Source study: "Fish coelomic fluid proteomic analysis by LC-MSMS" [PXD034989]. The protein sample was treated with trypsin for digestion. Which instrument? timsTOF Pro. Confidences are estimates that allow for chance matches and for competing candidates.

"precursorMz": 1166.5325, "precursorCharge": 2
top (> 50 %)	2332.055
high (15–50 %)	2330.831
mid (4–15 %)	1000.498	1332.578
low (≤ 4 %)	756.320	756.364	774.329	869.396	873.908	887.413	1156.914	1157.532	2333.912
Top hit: EETLDWILPSDYDHAEAEAK - 0.60; else another sequence or form - 0.40
Matched peaks: y12 1332.578, b6 774.329, b7 887.413, b8 1000.498, b6-18 756.320, b7-18 869.396, precursor-18^2 1157.532, precursor 2332.055